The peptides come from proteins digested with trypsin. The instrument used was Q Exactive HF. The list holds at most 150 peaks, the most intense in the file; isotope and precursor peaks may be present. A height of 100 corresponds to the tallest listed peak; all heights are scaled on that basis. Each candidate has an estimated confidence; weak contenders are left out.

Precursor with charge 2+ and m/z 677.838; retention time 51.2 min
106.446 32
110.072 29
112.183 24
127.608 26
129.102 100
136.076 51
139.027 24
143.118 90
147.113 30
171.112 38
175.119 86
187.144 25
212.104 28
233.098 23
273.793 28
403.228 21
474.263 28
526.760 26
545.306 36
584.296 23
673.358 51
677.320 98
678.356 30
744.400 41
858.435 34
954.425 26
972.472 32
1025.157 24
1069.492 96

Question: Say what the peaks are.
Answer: 143.118 is a2; 175.119 is y1; 673.358 is y6; 744.400 is y7; 171.112 is b2; 545.306 is y5; 858.435 is y8; 972.472 is y9; 212.104 is internal PN; 474.263 is y4; 526.760 is y10-17^2; 403.228 is y3

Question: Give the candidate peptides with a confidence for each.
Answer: GLDPNNAQAAIDR 99%

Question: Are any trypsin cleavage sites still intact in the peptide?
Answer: Missed cleavages: none.

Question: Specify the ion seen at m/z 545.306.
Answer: The peak at m/z 545.306 belongs to y5, i.e. the last 5 residues (AAIDR), charge 1+.

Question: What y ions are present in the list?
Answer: y1, y3, y4, y5, y6, y7, y8 and y9.